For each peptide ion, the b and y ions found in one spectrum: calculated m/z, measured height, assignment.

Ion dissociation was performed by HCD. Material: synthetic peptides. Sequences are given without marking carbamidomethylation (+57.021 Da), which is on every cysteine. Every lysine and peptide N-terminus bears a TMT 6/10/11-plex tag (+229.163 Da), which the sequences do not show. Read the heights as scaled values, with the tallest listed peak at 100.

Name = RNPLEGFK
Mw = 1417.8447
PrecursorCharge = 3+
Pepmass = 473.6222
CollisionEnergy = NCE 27
|| M/Z || Height || Ion ||
|| 193.639 || 7.0 || b1 2+ ||
|| 250.661 || 69.0 || b2 2+ ||
|| 262.176 || 7.0 || y2 2+ ||
|| 299.187 || 6.0 || b3 2+ ||
|| 355.729 || 38.0 || b4 2+ ||
|| 376.276 || 59.0 || y1 ||
|| 386.271 || 4.0 || b1 ||
|| 420.250 || 100.0 || b5 2+ ||
|| 448.761 || 20.0 || b6 2+ ||
|| 460.276 || 12.0 || y6 2+ ||
|| 500.314 || 6.0 || b2 ||
|| 522.295 || 17.0 || b7 2+ ||
|| 523.344 || 15.0 || y2 ||
|| 580.366 || 80.0 || y3 ||
|| 709.408 || 48.0 || y4 ||
|| 822.492 || 4.0 || y5 ||
|| 919.545 || 15.0 || y6 ||

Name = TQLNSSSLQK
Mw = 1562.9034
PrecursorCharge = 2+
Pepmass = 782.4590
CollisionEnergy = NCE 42
|| M/Z || Height || Ion ||
|| 331.218 || 81.0 || b1 ||
|| 376.276 || 86.0 || y1 ||
|| 459.276 || 100.0 || b2 ||
|| 504.334 || 43.0 || y2 ||
|| 572.361 || 37.0 || b3 ||
|| 617.418 || 14.0 || y3 ||
|| 686.403 || 35.0 || b4 ||
|| 704.450 || 17.0 || y4 ||
|| 773.435 || 27.0 || b5 ||
|| 791.482 || 17.0 || y5 ||
|| 860.468 || 24.0 || b6 ||
|| 878.514 || 20.0 || y6 ||
|| 947.500 || 25.0 || b7 ||
|| 992.557 || 11.0 || y7 ||
|| 1060.584 || 14.0 || b8 ||
|| 1105.641 || 11.0 || y8 ||
|| 1188.642 || 11.0 || b9 ||

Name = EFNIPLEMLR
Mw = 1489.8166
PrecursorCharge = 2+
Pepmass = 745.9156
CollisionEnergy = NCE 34
|| M/Z || Height || Ion ||
|| 175.119 || 59.0 || y1 ||
|| 288.203 || 5.0 || y2 ||
|| 359.213 || 45.0 || b1 ||
|| 419.243 || 29.0 || y3 ||
|| 506.281 || 20.0 || b2 ||
|| 548.286 || 4.0 || y4 ||
|| 620.324 || 70.0 || b3 ||
|| 733.408 || 100.0 || b4 ||
|| 758.423 || 62.0 || y6 ||
|| 830.461 || 3.0 || b5 ||
|| 871.507 || 14.0 || y7 ||
|| 943.545 || 16.0 || b6 ||
|| 985.550 || 20.0 || y8 ||
|| 1072.588 || 39.0 || b7 ||
|| 1132.618 || 48.0 || y9 ||
|| 1203.628 || 18.0 || b8 ||
|| 1316.712 || 16.0 || b9 ||

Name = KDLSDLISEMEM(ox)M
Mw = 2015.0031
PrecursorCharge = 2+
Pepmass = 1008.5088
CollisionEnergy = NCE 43
|| M/Z || Height || Ion ||
|| 150.058 || 9.1 || y1 ||
|| 297.094 || 24.2 || y2 ||
|| 565.845 || 100.0 || b6 2+ ||
|| 587.428 || 12.1 || b1 ||
|| 622.387 || 45.5 || b7 2+ ||
|| 665.903 || 27.3 || b8 2+ ||
|| 702.455 || 36.4 || b2 ||
|| 730.424 || 27.3 || b9 2+ ||
|| 795.944 || 3.0 || b10 2+ ||
|| 815.539 || 6.1 || b3 ||
|| 860.466 || 9.1 || b11 2+ ||
|| 902.571 || 6.1 || b4 ||
|| 1017.598 || 93.9 || b5 ||
|| 1130.682 || 30.3 || b6 ||
|| 1243.766 || 6.1 || b7 ||

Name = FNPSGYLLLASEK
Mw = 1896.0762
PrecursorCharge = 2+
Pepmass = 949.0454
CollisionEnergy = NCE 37
|| M/Z || Height || Ion ||
|| 376.276 || 89.0 || y1 ||
|| 377.239 || 70.0 || b1 ||
|| 491.282 || 100.0 || b2 ||
|| 501.823 || 2.0 || y7 2+ ||
|| 505.318 || 18.0 || y2 ||
|| 588.334 || 9.0 || b3 ||
|| 592.350 || 51.0 || y3 ||
|| 663.387 || 57.0 || y4 ||
|| 675.366 || 15.0 || b4 ||
|| 732.388 || 23.0 || b5 ||
|| 776.472 || 47.0 || y5 ||
|| 889.556 || 33.0 || y6 ||
|| 895.451 || 42.0 || b6 ||
|| 1002.640 || 20.0 || y7 ||
|| 1008.535 || 43.0 || b7 ||
|| 1121.619 || 39.0 || b8 ||
|| 1165.703 || 5.0 || y8 ||
|| 1222.724 || 12.0 || y9 ||
|| 1234.703 || 21.0 || b9 ||
|| 1305.740 || 12.0 || b10 ||
|| 1309.756 || 7.0 || y10 ||
|| 1392.772 || 4.0 || b11 ||
|| 1406.809 || 31.0 || y11 ||
|| 1520.852 || 9.0 || y12 ||
|| 1521.815 || 13.0 || b12 ||

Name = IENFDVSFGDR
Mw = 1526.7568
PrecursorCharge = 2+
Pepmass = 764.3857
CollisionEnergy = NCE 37
|| M/Z || Height || Ion ||
|| 175.119 || 81.0 || y1 ||
|| 290.146 || 3.0 || y2 ||
|| 343.254 || 32.0 || b1 ||
|| 347.167 || 8.0 || y3 ||
|| 472.297 || 30.0 || b2 ||
|| 494.236 || 9.0 || y4 ||
|| 581.268 || 14.0 || y5 ||
|| 586.340 || 27.0 || b3 ||
|| 680.336 || 98.0 || y6 ||
|| 733.408 || 13.0 || b4 ||
|| 795.363 || 9.0 || y7 ||
|| 848.435 || 100.0 || b5 ||
|| 942.432 || 8.0 || y8 ||
|| 947.504 || 16.0 || b6 ||
|| 1034.536 || 16.0 || b7 ||
|| 1056.474 || 19.0 || y9 ||
|| 1181.604 || 2.0 || b8 ||
|| 1185.517 || 25.0 || y10 ||
|| 1238.625 || 2.0 || b9 ||
|| 1353.652 || 17.0 || b10 ||

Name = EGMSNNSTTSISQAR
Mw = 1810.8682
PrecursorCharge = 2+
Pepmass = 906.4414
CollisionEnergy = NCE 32
|| M/Z || Height || Ion ||
|| 175.119 || 73.0 || y1 ||
|| 246.156 || 20.0 || y2 ||
|| 359.213 || 100.0 || b1 ||
|| 374.215 || 11.0 || y3 ||
|| 416.234 || 33.0 || b2 ||
|| 461.247 || 39.0 || y4 ||
|| 547.275 || 58.0 || b3 ||
|| 574.331 || 10.0 || y5 ||
|| 634.307 || 29.0 || b4 ||
|| 661.363 || 21.0 || y6 ||
|| 748.350 || 28.0 || b5 ||
|| 762.410 || 25.0 || y7 ||
|| 862.393 || 36.0 || b6 ||
|| 863.458 || 22.0 || y8 ||
|| 949.425 || 27.0 || b7 ||
|| 950.490 || 30.0 || y9 ||
|| 1050.472 || 24.0 || b8 ||
|| 1064.533 || 31.0 || y10 ||
|| 1151.520 || 28.0 || b9 ||
|| 1178.576 || 24.0 || y11 ||
|| 1238.552 || 42.0 || b10 ||
|| 1265.608 || 62.0 || y12 ||
|| 1351.636 || 34.0 || b11 ||
|| 1396.649 || 14.0 || y13 ||
|| 1438.668 || 18.0 || b12 ||
|| 1453.670 || 91.0 || y14 ||
|| 1566.727 || 15.0 || b13 ||
|| 1637.764 || 39.0 || b14 ||

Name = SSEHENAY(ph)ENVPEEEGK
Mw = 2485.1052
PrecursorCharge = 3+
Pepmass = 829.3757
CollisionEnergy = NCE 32
|| M/Z || Height || Ion ||
|| 376.276 || 5.0 || y1 ||
|| 433.297 || 12.0 || y2 ||
|| 457.214 || 7.0 || b6 2+ ||
|| 459.243 || 35.0 || y6 2+ ||
|| 492.733 || 13.0 || b7 2+ ||
|| 562.340 || 14.0 || y3 ||
|| 614.248 || 22.0 || b8 2+ ||
|| 678.769 || 29.0 || b9 2+ ||
|| 691.382 || 18.0 || y4 ||
|| 735.790 || 84.0 || b10 2+ ||
|| 785.325 || 32.0 || b11 2+ ||
|| 799.378 || 5.0 || b5 ||
|| 820.425 || 9.0 || y5 ||
|| 913.421 || 3.0 || b6 ||
|| 917.478 || 100.0 || y6 ||
|| 984.458 || 4.0 || b7 ||
|| 1016.546 || 3.0 || y7 ||
|| 1470.574 || 5.0 || b10 ||
|| 1569.642 || 7.0 || b11 ||

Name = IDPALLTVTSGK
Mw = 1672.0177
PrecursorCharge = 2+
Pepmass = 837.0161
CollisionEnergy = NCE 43
|| M/Z || Height || Ion ||
|| 343.254 || 26.0 || b1 ||
|| 376.276 || 9.0 || y1 ||
|| 433.297 || 13.0 || y2 ||
|| 458.281 || 100.0 || b2 ||
|| 520.329 || 16.0 || y3 ||
|| 555.334 || 5.0 || b3 ||
|| 621.377 || 19.0 || y4 ||
|| 626.371 || 19.0 || b4 ||
|| 720.445 || 9.0 || y5 ||
|| 739.455 || 16.0 || b5 ||
|| 821.493 || 10.0 || y6 ||
|| 852.539 || 7.0 || b6 ||
|| 934.577 || 7.0 || y7 ||
|| 953.587 || 4.0 || b7 ||
|| 1047.661 || 3.0 || y8 ||
|| 1052.655 || 1.0 || b8 ||
|| 1118.698 || 2.0 || y9 ||
|| 1215.751 || 9.0 || y10 ||
|| 1330.778 || 1.0 || y11 ||